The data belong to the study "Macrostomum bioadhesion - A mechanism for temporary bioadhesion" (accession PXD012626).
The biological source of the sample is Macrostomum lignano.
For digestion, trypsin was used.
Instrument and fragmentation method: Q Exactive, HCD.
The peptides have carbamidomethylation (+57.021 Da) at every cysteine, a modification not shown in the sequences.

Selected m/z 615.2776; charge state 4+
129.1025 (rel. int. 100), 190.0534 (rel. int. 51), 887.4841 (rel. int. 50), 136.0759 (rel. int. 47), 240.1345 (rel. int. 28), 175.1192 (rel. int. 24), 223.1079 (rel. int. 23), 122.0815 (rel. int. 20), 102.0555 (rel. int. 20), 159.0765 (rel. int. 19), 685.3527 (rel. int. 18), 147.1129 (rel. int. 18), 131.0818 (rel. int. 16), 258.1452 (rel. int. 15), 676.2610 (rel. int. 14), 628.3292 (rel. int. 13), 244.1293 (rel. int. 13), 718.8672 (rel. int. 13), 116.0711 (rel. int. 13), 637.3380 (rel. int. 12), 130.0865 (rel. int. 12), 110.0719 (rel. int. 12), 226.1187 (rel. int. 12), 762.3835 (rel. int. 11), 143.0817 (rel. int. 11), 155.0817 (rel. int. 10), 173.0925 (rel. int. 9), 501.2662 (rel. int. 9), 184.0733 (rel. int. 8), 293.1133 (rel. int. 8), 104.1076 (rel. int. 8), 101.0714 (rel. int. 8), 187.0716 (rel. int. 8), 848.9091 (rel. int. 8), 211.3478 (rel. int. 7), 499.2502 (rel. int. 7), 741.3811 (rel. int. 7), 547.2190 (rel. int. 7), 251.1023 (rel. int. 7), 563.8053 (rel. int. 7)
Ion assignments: 147.1129 y1 +K, 887.4841 y8, 637.3380 y11 2+ +EEK, 718.8672 y12 2+ +Y, 762.3835 y13 2+ +S, 190.0534 b1 +(ac)-M(ox), 547.2190 b4 +DKN, 676.2610 b5 +E, 129.1025 y1-H2O, 130.0865 y1-NH3, 258.1452 y2-H2O, 563.8053 y10-H2O 2+, 628.3292 y11-H2O 2+, 499.2502 int. PGSEK, 102.0555 immonium E, 136.0759 immonium Y
Plausible peptides:
1. (ac)-M(ox)DKNESGDSYEEKPGSEKLEK, probability 90%
PTMs: acetylation on the N-terminus and oxidation on M1; Theoretical neutral mass: 2457.0853 Da; Precursor mass error: -1.6 ppm; Intensity explained: 57%; Cleavages seen: 8 of 20; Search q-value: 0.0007; Neutral mass: 2457.081 Da